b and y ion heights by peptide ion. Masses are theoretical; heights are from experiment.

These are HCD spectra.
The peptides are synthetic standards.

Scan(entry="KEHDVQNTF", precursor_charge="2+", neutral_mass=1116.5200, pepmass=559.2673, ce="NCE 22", mz=np.array([166.086,258.145,267.134,369.182,381.177,395.204,426.204,476.728,509.235,510.231,608.304,609.299,723.331,737.358,851.401,860.390,952.448,989.432]), y=np.array([7,2,17,1,7,7,13,100,8,7,2,14,2,16,16,3,6,1]), ion=["y1","b2","y2","b6^2","y3","b3","b7^2","b8^2","y4","b4","y5","b5","y6","b6","b7","y7","b8","y8"])

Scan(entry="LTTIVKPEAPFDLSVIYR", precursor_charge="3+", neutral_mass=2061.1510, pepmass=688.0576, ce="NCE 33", mz=np.array([175.119,215.139,316.187,338.182,429.271,451.266,528.339,550.335,555.303,590.822,637.367,656.434,703.869,750.451,767.917,817.451,865.478,873.993,882.529,924.517,953.567,975.041,1012.546,1109.599,1180.636,1309.679,1312.715,1406.731,1534.826]), y=np.array([14,68,14,17,11,39,8,34,33,4,100,3,18,46,21,9,58,5,3,19,29,6,28,29,8,4,6,57,4]), ion=["y1","b2","b3","y2","b4","y3","b5","y4","y9^2","y10^2","y5","b6","y12^2","y6","y13^2","y14^2","y7","y15^2","b8","y16^2","b9","y17^2","y8","y9","y10","y11","b12","y12","y13"])

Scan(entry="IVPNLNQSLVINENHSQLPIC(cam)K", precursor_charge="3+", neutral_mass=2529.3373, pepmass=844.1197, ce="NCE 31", mz=np.array([147.113,213.160,307.143,517.280,548.782,630.364,670.325,726.867,776.401,843.452,845.455,876.459,940.488,997.510,1054.052,1159.600,1339.642,1452.726]), y=np.array([24,9,47,78,9,11,10,9,10,100,12,21,9,12,10,40,12,12]), ion=["y1","b2","y2","y4","y9^2","y5","y11^2","y12^2","y13^2","b15^2","y7","y15^2","y16^2","y17^2","y18^2","y20^2","y11","y12"])

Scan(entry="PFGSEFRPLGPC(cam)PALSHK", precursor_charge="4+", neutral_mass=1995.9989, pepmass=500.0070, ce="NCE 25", mz=np.array([147.113,242.648,245.128,284.172,302.150,326.692,371.204,389.182,411.201,455.234,459.727,483.745,484.288,493.934,516.269,518.225,544.780,555.325,565.959,584.966,588.813,593.306,633.989,652.378,673.322,740.398,757.366,812.408,848.435,876.946,1088.552]), y=np.array([2,1,5,3,1,28,6,1,4,3,1,1,15,4,8,3,100,8,1,4,1,9,4,66,21,1,2,2,1,1,1]), ion=["y1","y4^2","b2","y2","b3","y6^2","y3","b4","b7^2","y8^2","b8^2","y9^2","y4","y13^3","b9^2","b5","b10^2","y5","y15^3","y16^3","y11^2","b11^2","y17^3","y6","b12^2","y13^2","b14^2","y7","y15^2","y16^2","b10"])

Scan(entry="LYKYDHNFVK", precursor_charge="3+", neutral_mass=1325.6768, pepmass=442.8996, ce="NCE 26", mz=np.array([147.113,197.128,246.181,277.155,322.679,342.174,380.193,393.250,410.703,461.725,467.725,507.293,525.772,541.259,590.793,607.304,644.352,683.340,759.378,820.399,922.442,934.442,1081.510]), y=np.array([26,1,9,11,9,1,2,7,6,16,14,15,99,12,3,100,15,3,14,2,45,1,1]), ion=["y1","y3^2","y2","b2","y5^2","b5^2","y6^2","y3","b6^2","y7^2","b7^2","y4","y8^2","b8^2","b9^2","y9^2","y5","b5","y6","b6","y7","b7","b8"])

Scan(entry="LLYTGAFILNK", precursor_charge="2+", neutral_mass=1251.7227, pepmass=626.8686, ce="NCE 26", mz=np.array([147.113,227.175,261.156,374.240,390.239,487.324,491.286,513.785,634.392,705.429,762.451,766.413,863.499,1026.562,1139.646]), y=np.array([25,100,33,12,17,7,10,13,12,11,55,8,53,100,10]), ion=["y1","b2","y2","y3","b3","y4","b4","y9^2","y5","y6","y7","b7","y8","y9","y10"])

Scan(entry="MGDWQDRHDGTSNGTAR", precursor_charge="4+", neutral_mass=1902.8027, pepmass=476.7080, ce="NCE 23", mz=np.array([174.106,175.119,189.069,202.616,246.156,259.638,303.154,304.096,347.204,381.154,400.161,404.225,433.844,462.855,500.869,513.714,518.268,519.876,534.245,572.588,591.595,599.738,605.300,650.262,693.778,750.800,779.310]), y=np.array([1,3,3,3,14,2,1,1,10,3,3,27,5,1,7,1,12,3,8,7,100,4,6,7,15,7,6]), ion=["y3^2","y1","b2","y4^2","y2","y5^2","y6^2","b3","y3","b9^3","b10^3","y4","b11^3","b12^3","b13^3","b8^2","y5","b14^3","y14^3","y15^3","y16^3","b10^2","y6","b11^2","b12^2","b13^2","b14^2"])

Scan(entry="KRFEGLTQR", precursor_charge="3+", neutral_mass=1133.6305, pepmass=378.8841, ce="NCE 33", mz=np.array([175.119,202.616,259.158,281.161,285.203,303.178,309.672,404.225,432.272,503.775,517.309,561.314,574.331,618.336,731.420,850.442]), y=np.array([30,2,4,1,3,29,3,100,1,13,11,4,21,17,2,2]), ion=["y1","y3^2","y4^2","b4^2","b2","y2","b5^2","y3","b3","y8^2","y4","b4","y5","b5","b6","y7"])

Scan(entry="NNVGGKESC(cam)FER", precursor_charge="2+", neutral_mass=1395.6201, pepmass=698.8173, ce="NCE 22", mz=np.array([175.119,229.093,304.162,328.162,385.183,451.230,535.240,570.299,584.774,611.261,641.796,827.335,955.430,1012.452,1069.473,1168.542,1222.516]), y=np.array([16,67,3,58,10,3,13,7,48,6,26,27,8,17,100,16,11]), ion=["y1","b2","y2","b3","b4","y3","y9^2","b6","y10^2","y4","y11^2","y6","y7","y8","y9","y10","b11"])

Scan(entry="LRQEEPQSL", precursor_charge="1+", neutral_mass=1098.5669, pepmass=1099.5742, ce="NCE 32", mz=np.array([270.192,398.251,444.245,527.294,656.336,968.480,986.490]), y=np.array([18,7,60,36,100,12,98]), ion=["b2","b3","y4","b4","b5","b8","y8"])

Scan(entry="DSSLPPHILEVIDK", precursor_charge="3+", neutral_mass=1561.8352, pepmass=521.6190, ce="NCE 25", mz=np.array([147.113,203.066,262.140,290.098,375.224,403.182,474.292,483.785,532.311,580.837,603.335,637.379,680.895,716.419,724.411,829.503,966.562,1063.615,1160.667]), y=np.array([1,7,2,3,1,1,1,6,4,100,1,8,14,2,1,1,1,3,1]), ion=["y1","b2","y2","b3","y3","b4","y4","y8^2","y9^2","y10^2","y5","y11^2","y12^2","y6","y13^2","y7","y8","y9","y10"])